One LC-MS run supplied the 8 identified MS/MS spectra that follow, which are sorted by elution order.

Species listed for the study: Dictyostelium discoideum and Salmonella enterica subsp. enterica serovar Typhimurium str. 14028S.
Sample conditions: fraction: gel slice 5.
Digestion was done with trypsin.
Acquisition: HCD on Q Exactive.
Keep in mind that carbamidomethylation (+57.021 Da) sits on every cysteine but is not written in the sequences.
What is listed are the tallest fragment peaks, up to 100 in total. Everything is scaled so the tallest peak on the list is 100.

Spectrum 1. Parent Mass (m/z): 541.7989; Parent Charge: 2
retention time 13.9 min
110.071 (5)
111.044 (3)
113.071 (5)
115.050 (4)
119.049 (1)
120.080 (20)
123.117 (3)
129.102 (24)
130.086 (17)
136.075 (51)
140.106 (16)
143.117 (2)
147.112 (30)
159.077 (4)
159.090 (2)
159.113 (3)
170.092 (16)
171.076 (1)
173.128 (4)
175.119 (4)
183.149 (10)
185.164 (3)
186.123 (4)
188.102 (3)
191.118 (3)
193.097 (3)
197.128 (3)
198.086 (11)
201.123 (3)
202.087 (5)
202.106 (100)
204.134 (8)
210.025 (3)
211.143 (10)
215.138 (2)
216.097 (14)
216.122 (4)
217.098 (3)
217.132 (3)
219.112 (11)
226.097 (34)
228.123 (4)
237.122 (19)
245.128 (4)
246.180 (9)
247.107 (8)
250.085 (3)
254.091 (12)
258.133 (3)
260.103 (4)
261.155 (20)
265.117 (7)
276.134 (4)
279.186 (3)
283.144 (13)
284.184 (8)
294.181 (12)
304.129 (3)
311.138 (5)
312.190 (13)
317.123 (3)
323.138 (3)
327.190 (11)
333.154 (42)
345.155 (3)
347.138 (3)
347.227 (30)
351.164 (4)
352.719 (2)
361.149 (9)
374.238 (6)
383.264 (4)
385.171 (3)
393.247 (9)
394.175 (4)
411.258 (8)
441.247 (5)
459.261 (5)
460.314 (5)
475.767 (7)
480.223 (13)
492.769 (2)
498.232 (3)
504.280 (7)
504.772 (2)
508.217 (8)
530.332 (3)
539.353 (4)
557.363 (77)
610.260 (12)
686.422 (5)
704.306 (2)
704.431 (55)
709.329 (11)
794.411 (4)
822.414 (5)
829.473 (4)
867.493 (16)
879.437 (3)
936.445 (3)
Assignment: GGTYFPITVK
Reliability: 99%
Order taken from the database: none
Peak labels: 557.363: y5, 704.431: y6, 136.075: immonium Y, 147.112: y1, 347.227: y3, 129.102: y1-H2O, 120.080: immonium F, 130.086: y1-NH3, 867.493: y7, 216.097: b3, 312.190: internal-PIT, 294.181: internal-PIT-H2O, 198.086: b3-H2O, 246.180: y2, 361.149: b4-H2O, 508.217: b5-H2O, 411.258: internal-PITV, 475.767: y8-H2O++, 504.280: y9-H2O++, 686.422: y6-H2O, 460.314: y4, 459.261: internal-FPIT, 539.353: y5-H2O, 115.050: b2, 188.102: a3, 279.186: y5++, 504.772: y9-NH3++, 352.719: y6++

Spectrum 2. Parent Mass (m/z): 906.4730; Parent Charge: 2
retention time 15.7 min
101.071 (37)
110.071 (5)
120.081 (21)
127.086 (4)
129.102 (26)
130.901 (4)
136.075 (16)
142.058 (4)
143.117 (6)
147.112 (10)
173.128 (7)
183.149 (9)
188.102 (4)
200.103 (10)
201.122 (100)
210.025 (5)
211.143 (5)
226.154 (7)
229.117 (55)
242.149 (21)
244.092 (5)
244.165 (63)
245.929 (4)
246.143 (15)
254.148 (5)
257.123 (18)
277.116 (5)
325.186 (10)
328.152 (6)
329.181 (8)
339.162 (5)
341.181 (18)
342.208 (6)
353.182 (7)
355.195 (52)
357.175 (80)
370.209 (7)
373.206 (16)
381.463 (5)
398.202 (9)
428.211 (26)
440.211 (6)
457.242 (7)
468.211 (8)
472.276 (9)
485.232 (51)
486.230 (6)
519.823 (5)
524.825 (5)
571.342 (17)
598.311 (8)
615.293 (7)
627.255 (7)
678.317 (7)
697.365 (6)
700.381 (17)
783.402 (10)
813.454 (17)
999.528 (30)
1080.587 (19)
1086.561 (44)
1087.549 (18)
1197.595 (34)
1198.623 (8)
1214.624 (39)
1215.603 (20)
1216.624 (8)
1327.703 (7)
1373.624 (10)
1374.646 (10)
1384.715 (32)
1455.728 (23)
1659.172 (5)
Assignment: DIQAGIQSGEIEVVEPK
Reliability: 99%
Order taken from the database: D1-I2, G9-I11
Peak labels: 201.122: a2, 357.175: b3, 244.165: y2, 229.117: b2, 355.195: y3-H2O, 485.232: b5, 1086.561: y10, 1214.624: y11, 101.071: immonium Q, 1197.595: y11-NH3, 1384.715: y13, 999.528: y9, 428.211: b4, 129.102: y1-H2O, 242.149: internal-IQ, 257.123: internal-QAG, 571.342: y5, 700.381: y6, 373.206: y3, 783.402: y15-H2O++, 147.112: y1, 200.103: internal-QA, 472.276: y4, 329.181: a3, 468.211: b5-NH3, 598.311: b6, 370.209: internal-IQAG, 457.242: a5, 1327.703: y12, 226.154: y2-H2O, 339.162: b3-H2O

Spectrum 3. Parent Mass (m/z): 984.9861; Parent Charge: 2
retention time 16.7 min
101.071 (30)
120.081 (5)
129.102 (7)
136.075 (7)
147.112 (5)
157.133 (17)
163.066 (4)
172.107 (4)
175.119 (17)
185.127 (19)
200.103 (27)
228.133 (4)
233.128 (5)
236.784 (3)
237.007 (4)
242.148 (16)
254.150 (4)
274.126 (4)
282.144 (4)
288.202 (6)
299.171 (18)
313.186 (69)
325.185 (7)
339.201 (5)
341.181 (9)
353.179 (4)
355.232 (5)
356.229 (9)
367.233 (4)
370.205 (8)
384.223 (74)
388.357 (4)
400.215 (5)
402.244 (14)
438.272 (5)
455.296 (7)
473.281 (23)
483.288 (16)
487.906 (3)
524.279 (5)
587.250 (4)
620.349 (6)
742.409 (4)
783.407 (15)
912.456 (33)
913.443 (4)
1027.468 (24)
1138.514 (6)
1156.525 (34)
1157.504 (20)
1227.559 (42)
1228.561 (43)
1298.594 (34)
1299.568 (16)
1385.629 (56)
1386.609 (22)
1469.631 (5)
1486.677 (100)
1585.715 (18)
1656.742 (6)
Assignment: ALQAVTSAAEDEYFAGGIR
Reliability: 99%
Order taken from the database: A1-L2, E10-D11
Peak labels: 1486.677: y14, 384.223: b4, 313.186: b3, 1385.629: y13, 1228.561: y11 isotope, 1227.559: y11, 1298.594: y12, 1156.525: y10, 912.456: y8, 101.071: immonium Q, 200.103: internal-QA, 473.281: y5, 185.127: b2, 299.171: internal-QAV, 157.133: a2, 175.119: y1, 483.288: b5, 242.148: internal-LQ, 783.407: y7, 402.244: y4, 356.229: a4, 136.075: immonium Y, 455.296: a5, 620.349: y6, 288.202: y2, 1138.514: y10-H2O, 120.081: immonium F, 400.215: internal-QAVT, 172.107: internal-QA-CO, 742.409: b8, 228.133: internal-GGI

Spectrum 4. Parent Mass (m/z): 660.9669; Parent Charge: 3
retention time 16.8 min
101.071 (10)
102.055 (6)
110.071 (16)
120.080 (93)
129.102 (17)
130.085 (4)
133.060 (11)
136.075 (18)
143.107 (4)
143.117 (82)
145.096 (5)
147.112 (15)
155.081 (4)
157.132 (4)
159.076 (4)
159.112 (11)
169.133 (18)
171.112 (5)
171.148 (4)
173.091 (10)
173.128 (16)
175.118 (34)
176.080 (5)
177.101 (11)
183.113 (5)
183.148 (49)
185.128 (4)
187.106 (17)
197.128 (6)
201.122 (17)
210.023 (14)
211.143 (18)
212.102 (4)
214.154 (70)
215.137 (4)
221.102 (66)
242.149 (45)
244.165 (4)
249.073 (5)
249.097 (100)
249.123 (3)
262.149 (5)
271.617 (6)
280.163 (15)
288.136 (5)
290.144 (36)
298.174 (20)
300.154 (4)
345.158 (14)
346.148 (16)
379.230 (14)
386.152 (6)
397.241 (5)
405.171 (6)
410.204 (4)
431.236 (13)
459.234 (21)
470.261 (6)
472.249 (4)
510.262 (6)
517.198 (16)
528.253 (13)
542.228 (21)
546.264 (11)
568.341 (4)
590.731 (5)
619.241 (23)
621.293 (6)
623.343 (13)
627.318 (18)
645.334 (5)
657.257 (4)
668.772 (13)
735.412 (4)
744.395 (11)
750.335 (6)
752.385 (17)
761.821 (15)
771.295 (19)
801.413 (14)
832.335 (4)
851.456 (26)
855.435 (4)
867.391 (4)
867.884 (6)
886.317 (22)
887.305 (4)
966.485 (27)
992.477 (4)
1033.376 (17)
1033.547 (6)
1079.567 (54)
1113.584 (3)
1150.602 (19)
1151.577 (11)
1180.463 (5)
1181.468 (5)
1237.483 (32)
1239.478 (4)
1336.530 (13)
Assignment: [Gln->pyro-Glu]-QHPISVVGFFDNDHDDR
Reliability: 99%
Order taken from the database: Q1-H2
Peak labels: 249.097: b2, 120.080: immonium F, 221.102: a2, 183.148: internal-PI-CO, 290.144: y2, 175.118: y1, 1237.483: y10, 619.241: y10++, 886.317: y7, 459.234: b4, 542.228: y4, 298.174: internal-PIS, 771.295: y6, 211.143: internal-PI, 627.318: b6-H2O, 187.106: internal-SV, 201.122: internal-IS, 1033.376: y8, 346.148: b3, 517.198: y8++, 173.128: internal-IS-CO, 110.071: immonium H, 761.821: y13++, 280.163: internal-PIS-H2O, 801.413: b8, 528.253: b5-H2O, 1336.530: y11, 668.772: y11++, 431.236: a4, 546.264: b5, 159.112: internal-SV-CO, 744.395: b7, 101.071: immonium Q, 271.617: y4++, 386.152: y6++, 405.171: y3, 590.731: y9++, 645.334: b6, 1181.468: y9 isotope, 397.241: internal-PISV, 1180.463: y9, 183.113: internal-IS-H2O, 657.257: y5

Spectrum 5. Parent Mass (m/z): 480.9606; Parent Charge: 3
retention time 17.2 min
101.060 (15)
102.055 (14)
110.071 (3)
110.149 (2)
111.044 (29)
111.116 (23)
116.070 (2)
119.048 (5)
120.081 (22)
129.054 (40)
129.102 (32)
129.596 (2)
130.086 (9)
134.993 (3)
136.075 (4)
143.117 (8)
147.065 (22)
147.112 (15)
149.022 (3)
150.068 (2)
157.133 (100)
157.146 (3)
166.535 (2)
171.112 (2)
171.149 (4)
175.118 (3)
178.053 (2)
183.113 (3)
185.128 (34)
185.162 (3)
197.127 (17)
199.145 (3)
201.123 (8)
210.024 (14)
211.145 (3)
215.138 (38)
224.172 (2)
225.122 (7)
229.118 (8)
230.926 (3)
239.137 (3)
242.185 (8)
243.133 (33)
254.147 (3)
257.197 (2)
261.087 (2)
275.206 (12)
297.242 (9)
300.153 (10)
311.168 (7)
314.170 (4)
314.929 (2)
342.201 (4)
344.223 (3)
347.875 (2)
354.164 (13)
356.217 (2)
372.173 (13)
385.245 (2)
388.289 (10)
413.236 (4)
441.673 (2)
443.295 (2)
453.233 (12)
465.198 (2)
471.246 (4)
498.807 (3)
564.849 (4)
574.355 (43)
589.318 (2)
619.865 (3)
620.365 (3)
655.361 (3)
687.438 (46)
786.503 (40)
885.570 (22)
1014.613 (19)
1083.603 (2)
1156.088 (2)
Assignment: ALELEVVIGEIKK
Reliability: 99%
Order taken from the database: A1-L2, G9-E10
Peak labels: 157.133: a2, 687.438: y6, 574.355: y5, 786.503: y7, 215.138: internal-LE-CO, 185.128: b2, 243.133: internal-LE, 129.102: y1-H2O, 885.570: y8, 1014.613: y9, 147.112: y1, 102.055: immonium E, 354.164: internal-ELE-H2O, 372.173: internal-ELE, 275.206: y2, 300.153: internal-IGE, 388.289: y3, 130.086: y1-NH3, 201.123: internal-EV-CO, 143.117: internal-IG-CO, 229.118: internal-EV, 242.185: internal-IK, 225.122: internal-LE-H2O, 171.149: internal-VV-CO, 471.246: internal-ELEV, 342.201: internal-LEV, 314.170: b3, 413.236: internal-IGEI, 498.807: y9-H2O++, 620.365: y11-NH3++, 655.361: b6, 344.223: y6++, 619.865: y11-H2O++, 199.145: internal-VV, 356.217: internal-LEL, 257.197: y2-H2O, 129.596: y2-NH3++, 443.295: y8++, 171.112: internal-IG, 385.245: y7-NH3++

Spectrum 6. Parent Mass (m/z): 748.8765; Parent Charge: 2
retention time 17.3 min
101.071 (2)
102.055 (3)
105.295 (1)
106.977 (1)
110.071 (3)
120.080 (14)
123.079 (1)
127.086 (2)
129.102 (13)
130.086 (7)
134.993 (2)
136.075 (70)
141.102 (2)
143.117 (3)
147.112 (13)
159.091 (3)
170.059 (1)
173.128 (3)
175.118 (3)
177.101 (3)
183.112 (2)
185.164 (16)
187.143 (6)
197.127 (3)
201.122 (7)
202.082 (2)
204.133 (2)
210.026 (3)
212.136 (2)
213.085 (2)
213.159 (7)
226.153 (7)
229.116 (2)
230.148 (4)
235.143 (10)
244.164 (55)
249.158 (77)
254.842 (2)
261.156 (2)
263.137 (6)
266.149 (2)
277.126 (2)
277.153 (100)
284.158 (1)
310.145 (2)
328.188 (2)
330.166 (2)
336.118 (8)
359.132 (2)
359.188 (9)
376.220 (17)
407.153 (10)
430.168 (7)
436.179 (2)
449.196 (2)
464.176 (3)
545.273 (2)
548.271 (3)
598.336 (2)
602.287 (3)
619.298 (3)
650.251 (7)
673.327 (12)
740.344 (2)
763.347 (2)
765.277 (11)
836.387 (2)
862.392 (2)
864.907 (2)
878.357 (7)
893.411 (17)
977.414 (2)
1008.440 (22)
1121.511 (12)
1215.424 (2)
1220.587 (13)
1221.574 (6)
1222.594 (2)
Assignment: IYVIDGYAGWDPK
Reliability: 99%
Order taken from the database: I1-Y2
Peak labels: 277.153: b2, 249.158: a2, 136.075: immonium Y, 244.164: y2, 1008.440: y9, 376.220: b3, 893.411: y8, 185.164: internal-VI-CO, 129.102: y1-H2O, 1220.587: y11, 147.112: y1, 673.327: y6, 1121.511: y10, 235.143: internal-YV-CO, 407.153: internal-DGYA, 359.188: y3, 336.118: internal-DGY, 201.122: internal-ID-CO, 430.168: internal-AGWD, 130.086: y1-NH3, 213.159: internal-VI, 226.153: y2-H2O, 263.137: internal-YV, 602.287: y5, 159.091: immonium W, 545.273: y4, 836.387: y7, 359.132: internal-GWD, 229.116: internal-ID, 213.085: internal-DP

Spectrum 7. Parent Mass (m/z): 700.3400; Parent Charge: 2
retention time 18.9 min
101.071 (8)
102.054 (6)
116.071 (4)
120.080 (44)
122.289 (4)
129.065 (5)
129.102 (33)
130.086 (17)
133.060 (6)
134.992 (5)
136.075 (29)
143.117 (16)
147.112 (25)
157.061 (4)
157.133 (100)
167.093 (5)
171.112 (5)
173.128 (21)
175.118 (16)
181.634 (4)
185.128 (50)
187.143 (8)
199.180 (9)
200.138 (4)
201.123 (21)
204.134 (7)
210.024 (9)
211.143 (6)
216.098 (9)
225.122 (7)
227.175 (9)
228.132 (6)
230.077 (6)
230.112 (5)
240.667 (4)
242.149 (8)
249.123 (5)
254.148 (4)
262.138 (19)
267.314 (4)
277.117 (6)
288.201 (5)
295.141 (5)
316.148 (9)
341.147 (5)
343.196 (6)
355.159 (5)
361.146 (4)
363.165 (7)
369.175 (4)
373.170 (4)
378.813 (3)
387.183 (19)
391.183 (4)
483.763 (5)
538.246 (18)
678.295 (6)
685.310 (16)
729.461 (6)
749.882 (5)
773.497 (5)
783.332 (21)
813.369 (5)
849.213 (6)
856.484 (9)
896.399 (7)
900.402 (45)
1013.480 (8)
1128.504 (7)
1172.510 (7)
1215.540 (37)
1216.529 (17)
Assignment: ALSDISQFFEDK
Reliability: 99%
Order taken from the database: A1-L2
Peak labels: 157.133: a2, 185.128: b2, 900.402: y7, 120.080: immonium F, 1215.540: y10, 129.102: y1-H2O, 147.112: y1, 173.128: internal-LS-CO, 201.123: internal-LS, 262.138: y2, 387.183: b4, 538.246: y4, 130.086: y1-NH3, 685.310: y5, 316.148: internal-LSD, 1013.480: y8, 101.071: immonium Q, 1128.504: y9, 363.165: internal-SQF, 277.117: internal-FE, 102.054: immonium E, 813.369: y6, 249.123: internal-FE-CO, 295.141: internal-FF, 373.170: y3-H2O, 369.175: b4-H2O, 391.183: y3, 254.148: b3-H2O

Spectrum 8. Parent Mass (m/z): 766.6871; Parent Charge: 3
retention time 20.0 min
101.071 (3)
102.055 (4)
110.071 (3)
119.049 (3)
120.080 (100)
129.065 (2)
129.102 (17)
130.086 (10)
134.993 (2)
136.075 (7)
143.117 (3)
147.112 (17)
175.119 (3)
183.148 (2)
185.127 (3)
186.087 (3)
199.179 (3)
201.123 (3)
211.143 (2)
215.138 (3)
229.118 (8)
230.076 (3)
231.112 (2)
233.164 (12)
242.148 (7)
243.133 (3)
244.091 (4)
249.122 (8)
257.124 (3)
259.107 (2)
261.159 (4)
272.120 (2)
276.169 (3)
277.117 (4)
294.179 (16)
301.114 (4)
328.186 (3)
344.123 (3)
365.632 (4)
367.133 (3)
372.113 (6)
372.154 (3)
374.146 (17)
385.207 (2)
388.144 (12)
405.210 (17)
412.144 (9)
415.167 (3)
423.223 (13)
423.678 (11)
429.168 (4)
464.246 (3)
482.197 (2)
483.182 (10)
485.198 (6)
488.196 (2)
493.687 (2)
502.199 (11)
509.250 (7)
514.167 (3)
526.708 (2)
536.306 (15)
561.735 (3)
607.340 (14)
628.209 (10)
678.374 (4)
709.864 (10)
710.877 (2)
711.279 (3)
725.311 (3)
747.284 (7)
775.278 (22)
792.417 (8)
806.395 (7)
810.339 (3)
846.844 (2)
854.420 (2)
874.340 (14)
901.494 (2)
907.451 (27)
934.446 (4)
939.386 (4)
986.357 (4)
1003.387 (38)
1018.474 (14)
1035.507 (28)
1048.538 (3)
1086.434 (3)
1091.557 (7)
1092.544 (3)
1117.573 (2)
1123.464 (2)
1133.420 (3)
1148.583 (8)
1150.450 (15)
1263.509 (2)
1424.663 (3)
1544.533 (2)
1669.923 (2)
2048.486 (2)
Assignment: NDHM[Oxidation]NFVEFIQDNAAIEFK
Reliability: 99%
Order taken from the database: N1-D2
Peak labels: 120.080: immonium F, 1003.387: b8, 1035.507: y9, 907.451: y8, 775.278: b6, 405.210: y3-H2O, 147.112: y1, 129.102: y1-H2O, 294.179: y2, 536.306: y4, 1150.450: b9, 1018.474: y9-NH3, 874.340: b7, 607.340: y5, 423.223: y3, 388.144: b6++, 233.164: internal-FI-CO, 502.199: b8++, 628.209: b5, 130.086: y1-NH3, 1148.583: y10, 792.417: y7, 229.118: internal-VE, 249.122: internal-EF-CO, 509.250: y9-H2O++, 242.148: internal-IQ, 747.284: a6, 301.114: internal-DNA, 261.159: internal-FI, 277.117: internal-EF, 429.168: b7-NH3++, 678.374: y6, 102.055: immonium E, 939.386: b8-CH4SO, 986.357: b8-NH3, 244.091: internal-QD, 101.071: immonium Q, 711.279: b6-CH4SO, 230.076: b2, 257.124: internal-NAA, 185.127: internal-AI, 1133.420: b9-NH3, 243.133: internal-IE, 514.167: b4, 186.087: internal-NA, 276.169: y2-H2O, 110.071: immonium H, 201.123: internal-VE-CO, 367.133: b3, 215.138: internal-IE-CO, 493.687: b8-NH3++, 385.207: internal-AAIE, 259.107: internal-EF-H2O